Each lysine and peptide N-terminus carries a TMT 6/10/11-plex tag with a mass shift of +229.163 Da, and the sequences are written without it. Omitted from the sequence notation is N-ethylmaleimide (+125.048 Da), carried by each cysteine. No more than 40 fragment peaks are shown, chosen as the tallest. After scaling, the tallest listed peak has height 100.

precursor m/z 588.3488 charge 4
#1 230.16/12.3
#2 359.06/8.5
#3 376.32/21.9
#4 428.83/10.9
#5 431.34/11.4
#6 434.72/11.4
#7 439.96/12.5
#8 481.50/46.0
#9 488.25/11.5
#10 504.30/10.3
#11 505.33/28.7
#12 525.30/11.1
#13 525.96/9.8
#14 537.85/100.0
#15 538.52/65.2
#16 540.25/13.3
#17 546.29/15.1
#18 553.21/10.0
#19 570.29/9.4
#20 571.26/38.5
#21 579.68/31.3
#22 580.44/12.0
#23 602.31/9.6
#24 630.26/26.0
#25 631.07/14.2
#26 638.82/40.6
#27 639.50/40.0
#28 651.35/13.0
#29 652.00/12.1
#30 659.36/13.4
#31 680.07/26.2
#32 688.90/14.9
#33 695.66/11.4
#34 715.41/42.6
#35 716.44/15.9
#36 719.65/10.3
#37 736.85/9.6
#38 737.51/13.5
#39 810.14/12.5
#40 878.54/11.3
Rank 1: ALMGLYNGQVLCKK
Reliability: very strong
Modifications: only the fixed ones; Calculated mass: 2349.3521 Da; Intensity explained: 45%; From protein: Trifunctional enzyme subunit alpha, mitochondrial (Hadha, Q8BMS1); Residues: 338-351; Protein's organism: Mus musculus; Observed mass: 2349.366 Da
Fragment ions: 376.32 [y1] | 481.50 [y3++] | 537.85 [y4++] | 651.35 [y6++] | 680.07 [y7++] | 736.85 [y8++] | 546.29 [y9+++] | 602.31 [b4] | 715.41 [b5] | 878.54 [b6] | 525.30 [b8++] | 638.82 [b10++] | 695.66 [b11++] | 716.44 [b5 isotope]

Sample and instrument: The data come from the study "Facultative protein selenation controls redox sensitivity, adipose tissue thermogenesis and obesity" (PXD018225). Organism of origin: Mus musculus. The peptides come from proteins digested with trypsin. For these measurements the instrument was LTQ Orbitrap Velos and fragmentation was done by CID. Fragment m/z values are accurate only to about 0.5.